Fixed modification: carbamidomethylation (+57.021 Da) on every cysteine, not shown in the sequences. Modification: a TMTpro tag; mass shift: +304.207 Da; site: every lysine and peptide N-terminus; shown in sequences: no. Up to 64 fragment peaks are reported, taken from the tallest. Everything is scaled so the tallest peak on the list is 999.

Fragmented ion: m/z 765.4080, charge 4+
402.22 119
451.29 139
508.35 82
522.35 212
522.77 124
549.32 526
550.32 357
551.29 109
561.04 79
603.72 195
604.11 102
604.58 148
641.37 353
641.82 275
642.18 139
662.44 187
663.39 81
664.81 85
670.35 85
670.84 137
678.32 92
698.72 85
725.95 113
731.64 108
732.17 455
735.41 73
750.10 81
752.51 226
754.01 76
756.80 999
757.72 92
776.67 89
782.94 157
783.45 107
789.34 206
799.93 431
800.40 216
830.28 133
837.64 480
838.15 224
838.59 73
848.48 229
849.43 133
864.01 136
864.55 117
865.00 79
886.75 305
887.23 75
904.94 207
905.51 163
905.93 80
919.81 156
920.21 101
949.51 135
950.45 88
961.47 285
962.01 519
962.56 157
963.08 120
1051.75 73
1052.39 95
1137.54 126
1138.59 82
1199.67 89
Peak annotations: y3 = 402.22, y4 = 549.32, y5 = 662.44, y5 13C = 663.39, b3 = 678.32, b4 = 735.41, b8 2+ = 782.94, y7 = 848.48, y7 13C = 849.43, b10 2+ = 904.94, y8 = 949.51, y8 13C = 950.45, b11 2+ = 962.01, y10 = 1137.54, y10 13C = 1138.59
Hits:
- ELMGPWNKDEISTTDAIFVQR	0.99
Mass error: -2.0 ppm
Backbone bonds with an ion: 10 of 20
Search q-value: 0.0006
Organism: Homo sapiens
Neutral mass: 3057.603 Da
Order not shown by the fragments: E1-M3, P5-K8, D9-E10, S12-T13, D15-A16, V19-R21

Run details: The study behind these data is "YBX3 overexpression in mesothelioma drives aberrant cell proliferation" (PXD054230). The sample originates from Homo sapiens. Recorded for this sample: material: cultured cells; mixed conditions: mesothelioma patient-derived cell lines 7T, 8T, 13T and healthy primary control cells. The protease here was trypsin. Run on Orbitrap Fusion Lumos, fragmented with CID. MS2 resolution: low (0.5 m/z tolerance).